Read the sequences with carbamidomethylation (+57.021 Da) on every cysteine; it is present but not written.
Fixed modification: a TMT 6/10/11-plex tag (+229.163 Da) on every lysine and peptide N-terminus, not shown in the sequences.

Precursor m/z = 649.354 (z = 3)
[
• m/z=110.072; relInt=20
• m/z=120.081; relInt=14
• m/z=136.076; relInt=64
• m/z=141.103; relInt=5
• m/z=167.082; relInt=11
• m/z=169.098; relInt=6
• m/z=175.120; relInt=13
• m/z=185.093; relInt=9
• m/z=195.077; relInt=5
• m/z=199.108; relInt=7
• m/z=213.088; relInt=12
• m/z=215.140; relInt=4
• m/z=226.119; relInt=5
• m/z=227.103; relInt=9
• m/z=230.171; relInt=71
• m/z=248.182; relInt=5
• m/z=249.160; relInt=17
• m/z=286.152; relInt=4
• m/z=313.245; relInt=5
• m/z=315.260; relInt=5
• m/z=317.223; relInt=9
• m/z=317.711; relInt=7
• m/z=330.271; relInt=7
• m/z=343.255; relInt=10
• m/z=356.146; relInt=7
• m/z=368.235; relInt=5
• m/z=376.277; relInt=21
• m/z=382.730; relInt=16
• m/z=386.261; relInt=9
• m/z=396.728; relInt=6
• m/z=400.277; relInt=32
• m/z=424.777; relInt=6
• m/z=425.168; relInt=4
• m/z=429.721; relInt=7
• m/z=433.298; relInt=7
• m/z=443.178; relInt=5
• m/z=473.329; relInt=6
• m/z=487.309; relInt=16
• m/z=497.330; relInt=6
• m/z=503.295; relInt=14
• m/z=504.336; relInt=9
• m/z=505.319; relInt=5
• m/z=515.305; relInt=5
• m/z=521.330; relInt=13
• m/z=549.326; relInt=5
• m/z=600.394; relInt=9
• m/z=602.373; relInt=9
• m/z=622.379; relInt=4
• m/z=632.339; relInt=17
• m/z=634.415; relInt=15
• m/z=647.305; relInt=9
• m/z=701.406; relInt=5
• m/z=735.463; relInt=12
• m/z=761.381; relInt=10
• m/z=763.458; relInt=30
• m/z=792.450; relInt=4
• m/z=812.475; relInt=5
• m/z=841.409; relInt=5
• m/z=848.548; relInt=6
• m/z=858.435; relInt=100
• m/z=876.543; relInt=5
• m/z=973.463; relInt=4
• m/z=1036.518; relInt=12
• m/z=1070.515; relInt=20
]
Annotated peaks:
intact tag 230.17
a1 315.26
b1 343.26
y1 376.28
y2 433.30
b3 632.34
b4 761.38
b5 858.44
b7-NH3 1070.52
Plausible peptides:
1. IECEPTQLLAEGK [0.90]
Modified residues: only the fixed ones
Chemical formula: C79[13C]8H146N18[15N]2O27S
Matched intensity: 32%
Backbone bonds with an ion: 6 of 12
Order taken from the database: E2-C3, T6-E11

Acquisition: Species of origin: Mus musculus.